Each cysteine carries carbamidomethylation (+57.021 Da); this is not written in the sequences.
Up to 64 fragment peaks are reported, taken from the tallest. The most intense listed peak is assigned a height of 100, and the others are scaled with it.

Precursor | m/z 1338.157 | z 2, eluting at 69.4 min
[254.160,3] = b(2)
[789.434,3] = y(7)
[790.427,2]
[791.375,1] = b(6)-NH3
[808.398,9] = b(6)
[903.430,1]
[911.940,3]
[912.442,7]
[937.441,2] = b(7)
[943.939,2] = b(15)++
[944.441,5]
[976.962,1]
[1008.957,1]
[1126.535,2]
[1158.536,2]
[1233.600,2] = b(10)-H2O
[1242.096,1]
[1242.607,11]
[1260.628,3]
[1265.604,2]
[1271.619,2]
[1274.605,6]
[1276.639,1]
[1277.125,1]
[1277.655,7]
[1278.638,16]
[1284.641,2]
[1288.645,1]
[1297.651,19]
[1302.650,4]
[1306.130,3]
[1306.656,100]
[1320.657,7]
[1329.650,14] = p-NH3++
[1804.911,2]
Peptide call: RPIYYDEGTRPM[+15.9949]LYDEGLEITK - 60%
Neutral mass: 2674.299 Da

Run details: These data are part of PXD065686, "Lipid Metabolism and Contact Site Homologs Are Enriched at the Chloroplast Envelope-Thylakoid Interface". Sample origin: Lathyrus oleraceus. Conditions of this sample: material: chloroplast membrane fraction; extract: sucrose gradient membrane fraction, in-gel tryptic digest. Enzymatic digestion was performed using trypsin. Source instrument: Orbitrap Eclipse.